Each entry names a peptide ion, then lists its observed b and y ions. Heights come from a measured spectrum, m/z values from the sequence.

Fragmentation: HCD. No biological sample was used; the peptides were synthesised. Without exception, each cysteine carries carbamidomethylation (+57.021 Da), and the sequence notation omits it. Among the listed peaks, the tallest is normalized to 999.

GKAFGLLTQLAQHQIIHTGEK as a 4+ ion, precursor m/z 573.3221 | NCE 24
147.113,55 y1
186.124,180 b2
257.161,38 b3
266.489,22 y7 3+
394.737,65 b8 2+
404.229,34 b4
421.226,34 y11 3+
458.766,33 b9 2+
458.921,36 y12 3+
501.607,37 y13 3+
515.308,43 b10 2+
531.788,73 y9 2+
535.290,231 y14 3+
571.283,55 y5
574.335,999 b6
595.817,36 y10 2+
629.686,61 y17 3+
631.336,351 y11 2+
678.709,37 y18 3+
687.419,156 b7
687.878,360 y12 2+
702.388,112 y19 3+
715.392,52 b20 3+
751.907,217 y13 2+
788.466,41 b8
802.431,318 y14 2+
858.973,67 y15 2+
944.026,50 y17 2+

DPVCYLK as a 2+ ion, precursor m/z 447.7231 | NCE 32
147.113,548 y1
213.087,338 b2
260.197,379 y2
312.155,95 b3
341.683,17 y5 2+
390.210,653 y6 2+
423.260,268 y3
472.186,67 b4
583.291,999 y4
635.249,37 b5
682.359,776 y5
748.333,9 b6
779.412,90 y6

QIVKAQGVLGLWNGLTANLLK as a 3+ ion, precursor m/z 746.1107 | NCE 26
147.113,125 y1
242.150,190 b2
260.197,140 y2
341.218,89 b3
373.281,61 y3
487.324,100 y4
497.806,323 b10 2+
540.350,136 b5
554.348,147 b11 2+
558.361,165 y5
565.322,208 y10 2+
647.388,110 b12 2+
650.375,58 y12 2+
659.409,494 y6
704.409,49 b13 2+
732.920,122 b14 2+
772.493,161 y7
824.499,163 b8
829.514,790 y8
937.583,151 b9
943.557,999 y9
994.604,212 b10
1107.688,432 b11
1129.636,674 y10
1299.742,203 y12
1412.826,70 y13

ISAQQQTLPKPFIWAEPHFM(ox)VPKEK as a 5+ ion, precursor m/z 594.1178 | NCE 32
147.113,148 y1
201.123,275 b2
251.155,13 y4 2+
272.160,25 b3
276.155,139 y2
376.867,60 y9 3+
400.219,178 b4
404.250,25 y3
447.741,20 y7 2+
501.303,376 y4
505.587,26 y12 3+
516.271,191 y8 2+
528.278,130 b5
564.797,999 y9 2+
600.372,45 y5
624.655,128 y15 3+
629.318,99 y10 2+
656.336,76 b6
664.837,326 y11 2+
667.354,52 y16 3+
670.372,93 b12 2+
699.705,153 y17 3+
737.399,62 y18 3+
747.407,62 y6
757.384,110 b7
757.877,390 y12 2+
771.082,55 y19 3+
813.768,35 y20 3+
814.419,166 y13 2+
856.454,46 y21 3+
870.468,60 b8
887.953,48 y14 2+
894.475,144 y7
936.479,328 y15 2+
967.521,24 b9
1031.534,43 y8
1049.053,97 y17 2+
1128.587,174 y9
1328.667,47 y11
1514.746,31 y12

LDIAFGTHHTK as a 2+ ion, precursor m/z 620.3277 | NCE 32
147.113,150 y1
229.118,679 b2
248.160,206 y2
340.677,35 y6 2+
342.202,537 b3
385.219,289 y3
413.239,161 b4
414.212,165 y7 2+
449.730,247 y8 2+
506.272,367 y9 2+
522.278,155 y4
547.275,25 b10 2+
560.308,33 b5
563.786,158 y10 2+
617.329,47 b6
623.326,145 y5
680.347,831 y6
718.377,28 b7
827.416,999 y7
855.436,38 b8
898.453,862 y8
992.495,64 b9
1011.537,173 y9
1093.542,19 b10
1126.564,119 y10

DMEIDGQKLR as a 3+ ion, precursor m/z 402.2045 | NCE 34
175.119,999 y1
247.075,64 b2
272.682,11 y4 2+
288.203,308 y2
301.193,320 y5 2+
358.706,331 y6 2+
376.117,24 b3
415.248,206 y7 2+
416.298,236 y3
479.769,175 y8 2+
544.357,55 y4
601.378,336 y5
716.405,565 y6
829.489,26 y7